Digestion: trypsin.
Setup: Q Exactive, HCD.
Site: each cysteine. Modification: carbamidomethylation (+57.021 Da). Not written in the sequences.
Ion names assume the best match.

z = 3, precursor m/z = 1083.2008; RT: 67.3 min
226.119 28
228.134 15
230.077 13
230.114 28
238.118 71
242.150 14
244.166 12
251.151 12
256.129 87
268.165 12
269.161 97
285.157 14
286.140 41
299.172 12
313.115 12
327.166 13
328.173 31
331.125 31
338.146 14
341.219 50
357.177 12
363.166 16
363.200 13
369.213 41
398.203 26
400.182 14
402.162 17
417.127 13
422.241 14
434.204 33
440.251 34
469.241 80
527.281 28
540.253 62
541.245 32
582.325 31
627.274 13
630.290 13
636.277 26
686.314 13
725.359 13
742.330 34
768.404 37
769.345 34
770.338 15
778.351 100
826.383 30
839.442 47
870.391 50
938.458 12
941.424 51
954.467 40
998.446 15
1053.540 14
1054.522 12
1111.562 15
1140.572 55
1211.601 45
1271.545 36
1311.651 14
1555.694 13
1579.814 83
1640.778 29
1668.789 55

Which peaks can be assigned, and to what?
y2 = 269.161, y3 = 398.203, y4 = 469.241, y5 = 582.325, y6 = 768.404, y7 = 839.442, y8 = 954.467, y9 = 1053.540, y10 = 1140.572, y11 = 1211.601, y15 = 1579.814, b4 = 328.173, b6 = 540.253, b8 = 742.330, b9 = 870.391, b10 = 941.424, b11 = 998.446, b14 = 1271.545, b14(2+) = 636.277, b17 = 1555.694, b17(2+) = 778.351, b18 = 1668.789, b23(2+) = 1054.522, y2-H2O = 251.151, y4-H2O(2+) = 226.119, b14-H2O(2+) = 627.274, b17-H2O(2+) = 769.345, b18-NH3(2+) = 826.383, a18 = 1640.778, internal PSA-H2O = 238.118, internal PSA = 256.129, internal VNA = 285.157, internal VDA = 286.140, internal NAL = 299.172, internal GGTD = 331.125, internal AEH = 338.146, internal ALPS = 369.213, internal DVNA = 400.182, internal PSALA = 440.251, internal PSALAS = 527.281

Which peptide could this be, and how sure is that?
#1 GGGRPDMAQAGGTDVNALPSALASVDAWIAEHL, probability 99%

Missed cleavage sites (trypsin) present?
There are none.

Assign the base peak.
The peak at m/z 778.351 is assigned to b17(2+), which represents the first 17 residues (GGGRPDMAQAGGTDVNA), charge 2+.